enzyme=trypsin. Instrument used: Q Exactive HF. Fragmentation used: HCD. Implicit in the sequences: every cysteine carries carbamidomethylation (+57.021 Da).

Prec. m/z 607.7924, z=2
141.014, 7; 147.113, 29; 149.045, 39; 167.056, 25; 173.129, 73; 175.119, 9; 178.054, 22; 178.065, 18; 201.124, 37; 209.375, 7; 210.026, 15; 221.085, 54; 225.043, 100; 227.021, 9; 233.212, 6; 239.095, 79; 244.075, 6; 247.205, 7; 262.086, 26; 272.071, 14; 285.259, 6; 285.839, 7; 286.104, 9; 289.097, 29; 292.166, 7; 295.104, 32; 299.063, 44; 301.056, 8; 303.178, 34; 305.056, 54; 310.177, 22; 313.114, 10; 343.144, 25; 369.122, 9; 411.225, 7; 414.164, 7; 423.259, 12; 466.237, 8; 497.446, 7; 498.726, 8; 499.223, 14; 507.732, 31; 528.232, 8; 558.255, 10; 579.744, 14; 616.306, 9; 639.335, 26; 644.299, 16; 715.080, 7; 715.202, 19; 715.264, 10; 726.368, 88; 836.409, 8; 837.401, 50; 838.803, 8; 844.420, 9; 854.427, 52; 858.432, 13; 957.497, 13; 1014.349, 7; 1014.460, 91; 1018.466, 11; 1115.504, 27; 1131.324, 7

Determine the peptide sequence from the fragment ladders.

The precursor at m/z 607.7924, charge 2+, has a neutral mass of 1213.570 Da.

y-ion series, C-terminus onward, starting at 19.018 (water plus a proton):
y1 147.113: +128.095 = K
y2 310.177: +163.064 = Y
y3 423.259: +113.082 = L/I
y5 639.335: +216.076 = a gap, perhaps D + T, or E + S
y6 726.368: +87.033 = S
y7 854.427: +128.059 = Q
y8 1014.460: +160.033 = C(+57.02)
y9 1115.504: +101.044 = T
MH+ minus the last y ion: 99.07 = V

Putting the steps together: VTCQS[gap 216.076]LYK. This is not a full sequence. L is written for L/I.

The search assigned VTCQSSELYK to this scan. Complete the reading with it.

216.076 = SE (calculated 216.075)
Its calculated mass is 1213.565 Da, and the precursor gives 1213.570.

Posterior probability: 99%
Ion assignments:
1014.460 y_8+
726.368 y_6+
173.129 a_2+
854.427 y_7+
837.401 y_7-NH3+
201.124 b_2+
507.732 y_8++
289.097 internal-CQ
147.113 y_1+
1115.504 y_9+
639.335 y_5+
262.086 internal-TC
343.144 b_3-H2O+
310.177 y_2+
499.223 y_8-NH3++
423.259 y_3+
558.255 y_9++
498.726 y_8-H2O++
836.409 y_7-H2O+
292.166 y_2-H2O+
244.075 internal-TC-H2O